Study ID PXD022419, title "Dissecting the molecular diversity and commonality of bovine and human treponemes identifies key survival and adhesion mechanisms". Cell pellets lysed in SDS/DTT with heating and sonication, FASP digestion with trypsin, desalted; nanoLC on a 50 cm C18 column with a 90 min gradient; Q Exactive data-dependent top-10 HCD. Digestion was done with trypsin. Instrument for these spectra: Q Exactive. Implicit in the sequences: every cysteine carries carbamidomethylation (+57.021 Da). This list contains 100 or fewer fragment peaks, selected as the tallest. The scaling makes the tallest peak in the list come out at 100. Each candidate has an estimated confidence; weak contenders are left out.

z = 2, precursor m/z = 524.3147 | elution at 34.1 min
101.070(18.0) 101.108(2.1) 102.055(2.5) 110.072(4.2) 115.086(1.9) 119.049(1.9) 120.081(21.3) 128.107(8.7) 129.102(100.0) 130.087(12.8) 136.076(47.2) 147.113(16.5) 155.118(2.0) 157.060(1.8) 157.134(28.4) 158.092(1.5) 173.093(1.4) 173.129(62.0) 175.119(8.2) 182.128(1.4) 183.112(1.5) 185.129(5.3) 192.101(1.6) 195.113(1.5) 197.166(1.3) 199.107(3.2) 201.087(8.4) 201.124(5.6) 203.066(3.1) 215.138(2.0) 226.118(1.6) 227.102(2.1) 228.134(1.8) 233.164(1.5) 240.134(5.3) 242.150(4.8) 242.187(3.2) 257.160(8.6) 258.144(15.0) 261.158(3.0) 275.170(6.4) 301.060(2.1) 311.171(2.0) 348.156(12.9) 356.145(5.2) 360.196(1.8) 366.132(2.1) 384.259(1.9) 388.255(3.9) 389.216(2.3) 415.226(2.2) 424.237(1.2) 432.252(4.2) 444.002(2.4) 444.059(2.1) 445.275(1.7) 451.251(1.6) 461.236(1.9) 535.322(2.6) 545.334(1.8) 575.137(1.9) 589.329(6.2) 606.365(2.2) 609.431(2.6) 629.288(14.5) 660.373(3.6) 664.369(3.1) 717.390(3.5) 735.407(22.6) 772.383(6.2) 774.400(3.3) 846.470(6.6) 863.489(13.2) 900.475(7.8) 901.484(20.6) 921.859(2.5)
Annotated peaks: 147.113 [y_1], 275.170 [y_2], 388.255 [y_3], 535.322 [y_4], 664.369 [y_5], 735.407 [y_6], 863.489 [y_7], 432.252 [y_7(2+)], 185.129 [b_2], 384.259 [b_4], 257.160 [b_5(2+)], 660.373 [b_6], 129.102 [y_1-18], 130.087 [y_1-17], 258.144 [y_2-17], 717.390 [y_6-18], 846.470 [y_7-17], 157.134 [a_2], 348.156 [internal AEF], 389.216 [internal FLQ], 461.236 [internal AEFL], 101.070 [immonium Q], 101.108 [immonium K], 102.055 [immonium E], 120.081 [immonium F]
Hits: {"ALKAEFLQK": "99%"}
Modified residues: none
Molecular formula: C49H82N12O13
Calculated mass: 1046.6124 Da
Precursor error: +2.3 ppm
Matched intensity: 53%
Cleavages seen: 7 of 8
From protein: Transcription elongation factor GreA (greA, A0A0B7GV08)
Location: 551-559
Order not fixed by the main ion series: A1-L2